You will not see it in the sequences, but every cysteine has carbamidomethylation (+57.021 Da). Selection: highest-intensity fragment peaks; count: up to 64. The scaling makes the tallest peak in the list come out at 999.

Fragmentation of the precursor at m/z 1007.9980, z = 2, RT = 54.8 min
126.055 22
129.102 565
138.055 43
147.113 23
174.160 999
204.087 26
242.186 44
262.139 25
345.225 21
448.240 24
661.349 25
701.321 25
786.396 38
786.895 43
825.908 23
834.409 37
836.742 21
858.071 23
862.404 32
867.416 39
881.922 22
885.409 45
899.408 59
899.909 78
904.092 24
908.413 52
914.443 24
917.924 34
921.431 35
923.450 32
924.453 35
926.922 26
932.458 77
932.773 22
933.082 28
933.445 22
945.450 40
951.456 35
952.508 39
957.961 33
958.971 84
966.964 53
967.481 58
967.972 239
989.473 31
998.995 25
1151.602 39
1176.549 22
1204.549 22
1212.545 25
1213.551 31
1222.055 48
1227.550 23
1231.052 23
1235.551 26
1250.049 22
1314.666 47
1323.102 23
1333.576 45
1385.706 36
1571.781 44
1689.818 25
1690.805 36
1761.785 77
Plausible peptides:
1) AGDTVWAYAQKYNVSVDK | highly likely, 90%
PTMs: none
Formula: C91H135N23O29
Mass error: +0.9 ppm
Matched intensity: 25%
Backbone bonds with an ion: 9 of 17
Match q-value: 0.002
Source protein: Gamma-D-glutamyl-meso-diaminopimelate peptidase (LPJSA22_03060, A0A1E3KWC1)
Location: 35-52
Order taken from the database: A1-V5, A9-Q10, K11-Y12, N13-V14, S15-V16
Fragment annotation: 129.10 = y1-18, 147.11 = y1, 262.14 = y2, 448.24 = y4, 661.35 = y6, 701.32 = b7, 786.40 = y13^2, 786.90 = y13^2 iso1, 952.51 = y8, 999.00 = p-18^2, 1151.60 = y10, 1314.67 = y11, 1385.71 = y12, 1571.78 = y13

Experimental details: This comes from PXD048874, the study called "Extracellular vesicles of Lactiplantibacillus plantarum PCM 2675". Proteins were digested with trypsin. The instrument in this experiment was Q Exactive HF.